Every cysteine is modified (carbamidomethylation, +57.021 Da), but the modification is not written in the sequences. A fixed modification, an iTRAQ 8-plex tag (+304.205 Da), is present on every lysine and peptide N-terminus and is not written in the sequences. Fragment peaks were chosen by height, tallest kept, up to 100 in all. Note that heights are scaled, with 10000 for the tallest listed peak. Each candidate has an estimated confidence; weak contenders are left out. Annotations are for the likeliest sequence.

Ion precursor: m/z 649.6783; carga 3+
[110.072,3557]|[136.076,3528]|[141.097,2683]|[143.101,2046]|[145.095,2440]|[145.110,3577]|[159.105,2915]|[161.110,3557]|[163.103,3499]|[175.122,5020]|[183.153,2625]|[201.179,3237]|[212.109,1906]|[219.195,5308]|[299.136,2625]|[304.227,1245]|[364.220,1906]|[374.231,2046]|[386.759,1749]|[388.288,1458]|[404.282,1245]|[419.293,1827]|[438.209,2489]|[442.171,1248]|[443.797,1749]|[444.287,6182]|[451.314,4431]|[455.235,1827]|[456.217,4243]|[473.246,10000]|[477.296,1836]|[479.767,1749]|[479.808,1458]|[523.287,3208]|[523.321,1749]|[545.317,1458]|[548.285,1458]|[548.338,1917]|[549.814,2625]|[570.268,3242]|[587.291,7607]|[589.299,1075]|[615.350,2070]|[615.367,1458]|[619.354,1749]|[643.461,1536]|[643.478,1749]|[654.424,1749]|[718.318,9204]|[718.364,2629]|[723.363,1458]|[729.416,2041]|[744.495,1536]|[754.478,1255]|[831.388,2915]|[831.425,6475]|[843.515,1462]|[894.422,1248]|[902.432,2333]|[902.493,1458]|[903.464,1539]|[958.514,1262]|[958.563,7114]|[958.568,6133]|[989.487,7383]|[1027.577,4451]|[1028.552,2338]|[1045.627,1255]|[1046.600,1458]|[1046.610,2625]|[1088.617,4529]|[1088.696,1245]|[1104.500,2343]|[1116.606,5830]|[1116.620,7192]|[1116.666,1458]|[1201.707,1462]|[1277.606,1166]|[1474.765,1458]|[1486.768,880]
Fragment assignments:
y1: 175.122
y4: 473.246
y5: 587.291
y6: 718.318
y7: 831.425
y9: 989.487
y10: 1104.500
b4++: 386.759
b6: 958.563
b8: 1116.620
b9++: 615.367
y4-H2O: 455.235
y4-NH3: 456.217
y5-NH3: 570.268
b3-NH3: 654.424
b4-H2O: 754.478
b7-H2O: 1027.577
b7-NH3: 1028.552
b8-H2O++: 549.814
a3: 643.461
int(PNS): 299.136
Best hit: RPITADSALMNPNSR (0.99)
Chemical formula: C74[13C]7H139N26[15N]O26S
Theoretical neutral mass: 1946.0310 Da
Precursor mass error: -9.2 ppm
Matched intensity: 40%
Bonds covered: 8 of 14
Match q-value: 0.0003
Order taken from the database: R1-T4, S7-A8, P12-S14

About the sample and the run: The sample originates from Arachis hypogaea. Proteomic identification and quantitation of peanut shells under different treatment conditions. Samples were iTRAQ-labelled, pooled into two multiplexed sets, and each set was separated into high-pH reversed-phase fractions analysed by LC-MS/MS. Sample details: run type: fraction series; material: shell; extract: high-pH reversed-phase peptide fraction; itraq channels: mixed treatment conditions. The enzyme used for digestion was trypsin. Tandem mass spectra were obtained on TripleTOF 5600.